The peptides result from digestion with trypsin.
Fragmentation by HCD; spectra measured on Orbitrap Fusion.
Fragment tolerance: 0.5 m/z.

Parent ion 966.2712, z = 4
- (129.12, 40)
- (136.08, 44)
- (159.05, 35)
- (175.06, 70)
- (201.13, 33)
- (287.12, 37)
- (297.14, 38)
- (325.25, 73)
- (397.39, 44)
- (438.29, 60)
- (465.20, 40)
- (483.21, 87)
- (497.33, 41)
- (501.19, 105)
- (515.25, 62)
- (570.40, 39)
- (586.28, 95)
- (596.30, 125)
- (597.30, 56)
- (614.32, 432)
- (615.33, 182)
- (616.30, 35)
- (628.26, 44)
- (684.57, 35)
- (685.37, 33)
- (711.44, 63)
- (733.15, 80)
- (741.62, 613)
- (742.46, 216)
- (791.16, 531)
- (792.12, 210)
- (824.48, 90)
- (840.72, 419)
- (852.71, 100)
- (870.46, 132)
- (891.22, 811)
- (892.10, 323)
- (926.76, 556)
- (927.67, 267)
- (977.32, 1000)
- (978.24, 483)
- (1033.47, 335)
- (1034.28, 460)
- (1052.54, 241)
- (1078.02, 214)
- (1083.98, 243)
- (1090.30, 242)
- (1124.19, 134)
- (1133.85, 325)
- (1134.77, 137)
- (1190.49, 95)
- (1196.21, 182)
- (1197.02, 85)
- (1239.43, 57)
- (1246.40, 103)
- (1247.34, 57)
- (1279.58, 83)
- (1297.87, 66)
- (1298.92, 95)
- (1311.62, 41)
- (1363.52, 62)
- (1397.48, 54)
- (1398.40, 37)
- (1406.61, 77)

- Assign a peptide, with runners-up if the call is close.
  VGSAADIPINISETDLSLLTATVVPPSGREEPCLLKR - 99%

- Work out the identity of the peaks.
  129.12 → a2
175.06 → y1
287.12 → a4
297.14 → b4-18
483.21 → b6-18
501.19 → b6
586.28 → a7
596.30 → b7-18
597.30 → b7-18+i
614.32 → b7
615.33 → b7+i
741.62 → y13(2+)
791.16 → y14(2+)
824.48 → b9
840.72 → y15(2+)
891.22 → y16(2+)
926.76 → y17(2+)
977.32 → y18(2+)
1033.47 → y19(2+)
1083.98 → y30(3+)
1090.30 → y20(2+)
1133.85 → y21(2+)
1190.49 → y22(2+)
1397.48 → y26-18(2+)
1406.61 → y26(2+)

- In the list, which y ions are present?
  y1, y13, y14, y15, y16, y17, y18, y19, y20, y21, y22, y26 and y30.

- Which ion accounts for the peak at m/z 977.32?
  It is y18(2+) at m/z 977.32: the last 18 residues (TATVVPPSGREEPCLLKR), charge 2+.